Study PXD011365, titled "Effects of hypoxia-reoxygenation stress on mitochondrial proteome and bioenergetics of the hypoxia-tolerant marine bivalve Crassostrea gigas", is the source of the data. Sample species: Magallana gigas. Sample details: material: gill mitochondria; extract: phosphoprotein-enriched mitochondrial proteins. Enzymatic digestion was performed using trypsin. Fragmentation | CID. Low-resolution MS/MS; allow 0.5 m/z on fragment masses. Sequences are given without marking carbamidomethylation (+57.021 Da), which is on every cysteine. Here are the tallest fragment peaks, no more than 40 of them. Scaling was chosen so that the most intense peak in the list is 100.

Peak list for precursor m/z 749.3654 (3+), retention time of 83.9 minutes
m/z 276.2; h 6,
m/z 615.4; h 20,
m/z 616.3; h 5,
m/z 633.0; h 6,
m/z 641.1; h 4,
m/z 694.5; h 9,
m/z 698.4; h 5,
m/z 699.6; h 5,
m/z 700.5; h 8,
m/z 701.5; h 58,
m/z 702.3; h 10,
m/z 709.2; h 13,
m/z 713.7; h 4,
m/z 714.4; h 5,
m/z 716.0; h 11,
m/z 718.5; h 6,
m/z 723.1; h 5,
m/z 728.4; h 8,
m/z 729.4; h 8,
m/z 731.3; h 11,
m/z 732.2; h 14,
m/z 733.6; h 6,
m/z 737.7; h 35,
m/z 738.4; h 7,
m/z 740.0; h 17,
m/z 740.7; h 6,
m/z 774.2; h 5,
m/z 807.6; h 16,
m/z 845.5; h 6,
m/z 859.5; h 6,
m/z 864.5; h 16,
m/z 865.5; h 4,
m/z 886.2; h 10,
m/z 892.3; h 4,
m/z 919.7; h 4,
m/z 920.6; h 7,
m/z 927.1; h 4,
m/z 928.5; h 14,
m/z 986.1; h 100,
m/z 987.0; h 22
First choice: FQDQNLVGDDRVQALENER (90%)
Modifications: none; Mass error: +0.9 ppm; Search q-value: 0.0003; From protein: Golgin subfamily A member 1 (A0A8W8KV02); Position in protein: 378-396; Neutral mass: 2245.074 Da; Residues whose order the peaks leave open: F1-Q2, L6-V7, G8-D9, D10-V12, A14-R19
Fragment ions:
731.3 y6
859.5 y7
615.4 y10^2+
701.5 y12^2+
807.6 y14^2+
864.5 y15^2+
928.5 y16^2+
986.1 y17^2+
276.2 b2
845.5 b7
694.5 b12^2+
714.4 y6-17
728.4 b6-18